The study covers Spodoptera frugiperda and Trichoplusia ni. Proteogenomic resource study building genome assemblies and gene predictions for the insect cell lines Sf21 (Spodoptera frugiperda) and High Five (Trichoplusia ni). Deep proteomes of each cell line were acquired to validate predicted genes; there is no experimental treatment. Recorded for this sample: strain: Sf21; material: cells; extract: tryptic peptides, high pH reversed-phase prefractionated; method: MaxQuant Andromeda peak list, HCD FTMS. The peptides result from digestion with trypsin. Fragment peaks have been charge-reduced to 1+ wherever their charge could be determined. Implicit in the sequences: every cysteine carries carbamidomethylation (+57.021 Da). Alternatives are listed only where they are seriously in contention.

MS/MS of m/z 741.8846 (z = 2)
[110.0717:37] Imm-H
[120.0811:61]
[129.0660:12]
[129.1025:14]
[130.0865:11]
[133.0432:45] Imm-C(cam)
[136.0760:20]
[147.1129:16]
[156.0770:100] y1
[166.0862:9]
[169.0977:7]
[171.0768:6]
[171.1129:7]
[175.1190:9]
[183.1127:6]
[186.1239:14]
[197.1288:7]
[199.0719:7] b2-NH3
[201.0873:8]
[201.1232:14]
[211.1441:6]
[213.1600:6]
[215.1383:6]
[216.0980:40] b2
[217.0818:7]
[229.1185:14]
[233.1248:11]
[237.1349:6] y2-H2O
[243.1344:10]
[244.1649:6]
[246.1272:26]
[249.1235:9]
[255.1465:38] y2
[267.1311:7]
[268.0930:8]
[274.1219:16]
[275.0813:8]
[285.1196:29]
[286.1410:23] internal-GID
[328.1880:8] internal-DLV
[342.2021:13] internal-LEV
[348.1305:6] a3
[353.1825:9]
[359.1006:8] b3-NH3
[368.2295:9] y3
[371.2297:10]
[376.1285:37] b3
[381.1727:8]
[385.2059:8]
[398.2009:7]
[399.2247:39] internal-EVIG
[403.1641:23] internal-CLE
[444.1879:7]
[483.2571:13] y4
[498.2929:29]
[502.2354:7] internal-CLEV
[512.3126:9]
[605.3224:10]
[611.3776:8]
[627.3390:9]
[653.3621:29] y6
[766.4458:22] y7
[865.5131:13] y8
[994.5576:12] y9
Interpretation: TNCLEVIGIDLVH (confidence 0.99)
Error: -0.1 ppm | Explained intensity: 52% | Bond coverage: 10 of 12 | Species: Spodoptera frugiperda | Observed mass: 1481.755 Da | Specificity: one end was not made by the enzyme